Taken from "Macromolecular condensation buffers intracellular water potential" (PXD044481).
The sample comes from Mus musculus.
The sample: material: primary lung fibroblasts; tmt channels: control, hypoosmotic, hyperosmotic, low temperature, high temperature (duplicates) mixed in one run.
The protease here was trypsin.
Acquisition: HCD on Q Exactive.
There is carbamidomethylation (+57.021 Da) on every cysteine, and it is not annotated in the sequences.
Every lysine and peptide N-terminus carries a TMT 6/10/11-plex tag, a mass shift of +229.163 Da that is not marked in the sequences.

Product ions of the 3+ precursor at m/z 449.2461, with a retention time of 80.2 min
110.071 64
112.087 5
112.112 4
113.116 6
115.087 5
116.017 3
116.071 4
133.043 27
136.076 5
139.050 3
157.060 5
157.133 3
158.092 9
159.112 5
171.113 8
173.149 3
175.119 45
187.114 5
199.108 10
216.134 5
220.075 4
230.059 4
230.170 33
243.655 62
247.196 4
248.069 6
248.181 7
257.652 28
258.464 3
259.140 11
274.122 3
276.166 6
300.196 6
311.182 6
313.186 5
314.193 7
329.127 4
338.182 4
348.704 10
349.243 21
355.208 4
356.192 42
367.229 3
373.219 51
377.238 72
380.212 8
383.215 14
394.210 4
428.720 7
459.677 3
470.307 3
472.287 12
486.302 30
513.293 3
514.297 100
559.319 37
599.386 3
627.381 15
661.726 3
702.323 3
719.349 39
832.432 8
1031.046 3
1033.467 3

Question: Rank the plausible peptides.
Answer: FHLCSVPTR, probability 99%

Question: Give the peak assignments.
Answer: 175.119 is y(1) | 276.166 is y(2) | 373.219 is y(3) | 187.114 is y(3)^2 | 472.287 is y(4) | 559.319 is y(5) | 719.349 is y(6) | 832.432 is y(7) | 377.238 is b(1) | 514.297 is b(2) | 257.652 is b(2)^2 | 627.381 is b(3) | 314.193 is b(3)^2 | 394.210 is b(4)^2 | 158.092 is y(1)-17 | 259.140 is y(2)-17 | 355.208 is y(3)-18 | 356.192 is y(3)-17 | 702.323 is y(6)-17 | 428.720 is b(5)-18^2 | 349.243 is a(1) | 486.302 is a(2) | 599.386 is a(3) | 171.113 is PT-28 internal | 199.108 is PT internal | 220.075 is CS-28 internal | 230.059 is CS-18 internal | 248.069 is CS internal | 274.122 is LC internal | 110.071 is Imm-H | 112.087 is Imm-R-17 | 133.043 is Imm-C(cam) | 230.170 is tag ion

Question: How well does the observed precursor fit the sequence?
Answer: We calculate m/z 449.2465, so the error is -0.8 ppm.

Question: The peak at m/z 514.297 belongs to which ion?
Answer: The ion b(2) gives the peak at m/z 514.297; it corresponds to the first 2 residues (FH), charge 1+.

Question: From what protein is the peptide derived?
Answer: AP-2 complex subunit alpha-2 (Ap2a2, P17427), residues 529 to 537.